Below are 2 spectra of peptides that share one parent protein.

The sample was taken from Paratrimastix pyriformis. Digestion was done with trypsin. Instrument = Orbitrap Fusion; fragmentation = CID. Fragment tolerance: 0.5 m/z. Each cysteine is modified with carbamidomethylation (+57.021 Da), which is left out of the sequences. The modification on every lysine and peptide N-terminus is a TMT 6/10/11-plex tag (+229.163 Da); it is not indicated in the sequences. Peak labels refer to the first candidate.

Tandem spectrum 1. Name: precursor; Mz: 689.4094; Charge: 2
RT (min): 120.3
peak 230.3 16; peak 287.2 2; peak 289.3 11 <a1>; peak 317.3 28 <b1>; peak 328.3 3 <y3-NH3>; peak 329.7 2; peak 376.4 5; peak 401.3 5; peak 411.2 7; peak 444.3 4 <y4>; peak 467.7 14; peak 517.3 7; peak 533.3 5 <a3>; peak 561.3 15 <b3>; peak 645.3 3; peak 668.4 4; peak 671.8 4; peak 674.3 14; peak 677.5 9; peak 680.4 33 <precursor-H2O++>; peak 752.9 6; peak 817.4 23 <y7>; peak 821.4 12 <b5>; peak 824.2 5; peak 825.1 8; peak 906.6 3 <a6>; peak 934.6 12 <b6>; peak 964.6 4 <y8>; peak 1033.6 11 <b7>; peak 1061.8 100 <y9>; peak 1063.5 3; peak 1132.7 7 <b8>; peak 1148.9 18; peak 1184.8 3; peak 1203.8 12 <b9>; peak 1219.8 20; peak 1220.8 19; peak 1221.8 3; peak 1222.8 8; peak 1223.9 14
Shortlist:
- SPFPYLVVAR (0.99)

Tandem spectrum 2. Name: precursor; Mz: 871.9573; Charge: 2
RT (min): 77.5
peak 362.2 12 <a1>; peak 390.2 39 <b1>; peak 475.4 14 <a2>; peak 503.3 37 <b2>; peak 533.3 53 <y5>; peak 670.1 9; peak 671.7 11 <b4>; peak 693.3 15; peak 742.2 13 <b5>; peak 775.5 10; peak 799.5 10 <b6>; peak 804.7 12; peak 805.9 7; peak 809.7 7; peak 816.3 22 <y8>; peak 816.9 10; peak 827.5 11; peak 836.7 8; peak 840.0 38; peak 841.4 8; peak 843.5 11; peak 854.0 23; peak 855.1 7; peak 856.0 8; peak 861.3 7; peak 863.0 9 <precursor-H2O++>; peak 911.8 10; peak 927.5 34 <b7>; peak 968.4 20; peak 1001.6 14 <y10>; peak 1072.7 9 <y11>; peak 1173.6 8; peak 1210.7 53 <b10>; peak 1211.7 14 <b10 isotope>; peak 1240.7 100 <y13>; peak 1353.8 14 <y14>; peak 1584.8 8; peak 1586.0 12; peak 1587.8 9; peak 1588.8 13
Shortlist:
- CLPAAGQPADGSLTR (0.99)

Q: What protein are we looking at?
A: Uncharacterized protein (PAPYR_4673, A0ABQ8UJH8).

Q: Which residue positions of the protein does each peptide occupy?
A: CLPAAGQPADGSLTR (398-412), SPFPYLVVAR (441-450).

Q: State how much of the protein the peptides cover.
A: Sequence coverage is 3% (25 of 788 residues).